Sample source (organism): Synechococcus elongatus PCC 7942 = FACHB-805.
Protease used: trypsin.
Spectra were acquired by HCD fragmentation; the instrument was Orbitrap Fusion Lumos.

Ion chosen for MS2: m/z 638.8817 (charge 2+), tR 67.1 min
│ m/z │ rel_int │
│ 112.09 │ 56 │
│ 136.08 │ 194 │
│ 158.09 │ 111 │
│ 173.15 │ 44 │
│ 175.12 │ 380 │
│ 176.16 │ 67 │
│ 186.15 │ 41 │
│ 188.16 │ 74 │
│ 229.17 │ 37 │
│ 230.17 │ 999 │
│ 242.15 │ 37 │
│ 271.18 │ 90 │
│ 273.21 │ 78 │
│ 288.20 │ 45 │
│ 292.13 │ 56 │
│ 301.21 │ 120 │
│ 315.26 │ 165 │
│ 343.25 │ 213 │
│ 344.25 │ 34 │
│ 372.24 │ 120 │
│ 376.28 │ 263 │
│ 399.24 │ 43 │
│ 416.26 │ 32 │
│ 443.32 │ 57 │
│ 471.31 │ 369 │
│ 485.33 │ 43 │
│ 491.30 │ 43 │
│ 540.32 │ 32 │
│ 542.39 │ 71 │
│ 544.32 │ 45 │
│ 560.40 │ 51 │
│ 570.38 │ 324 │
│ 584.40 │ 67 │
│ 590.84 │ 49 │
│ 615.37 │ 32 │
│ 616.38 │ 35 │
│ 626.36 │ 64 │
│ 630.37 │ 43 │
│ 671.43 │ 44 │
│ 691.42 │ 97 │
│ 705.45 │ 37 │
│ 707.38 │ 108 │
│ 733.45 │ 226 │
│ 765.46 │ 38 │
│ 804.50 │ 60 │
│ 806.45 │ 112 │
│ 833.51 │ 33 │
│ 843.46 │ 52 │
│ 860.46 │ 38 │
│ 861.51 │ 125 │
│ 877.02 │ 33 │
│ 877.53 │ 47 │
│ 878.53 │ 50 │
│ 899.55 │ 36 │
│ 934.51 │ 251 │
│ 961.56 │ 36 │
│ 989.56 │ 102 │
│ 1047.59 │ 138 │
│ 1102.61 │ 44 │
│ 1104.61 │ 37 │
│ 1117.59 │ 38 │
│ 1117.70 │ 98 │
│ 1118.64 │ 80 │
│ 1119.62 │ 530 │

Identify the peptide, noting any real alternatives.
(+229.16)-LQVYQQLR - 0.99

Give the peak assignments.
- y1+, 175.12
- y2+, 288.20
- y3+, 416.26
- y4+, 544.32
- y5+, 707.38
- y6+, 806.45
- y7+, 934.51
- b1+, 343.25
- b2+, 471.31
- b3+, 570.38
- b4+, 733.45
- b5+, 861.51
- b6+, 989.56
- y1-NH3+, 158.09
- y2-NH3+, 271.18
- y3-NH3+, 399.24
- a1+, 315.26
- a2+, 443.32
- a3+, 542.39
- a4+, 705.45
- a5+, 833.51
- a6+, 961.56
- precursor-NH3++, 630.37
- internal-QL, 242.15
- internal-YQ, 292.13
- Imm-R-NH3, 112.09
- Imm-Y, 136.08
- intact tag, 230.17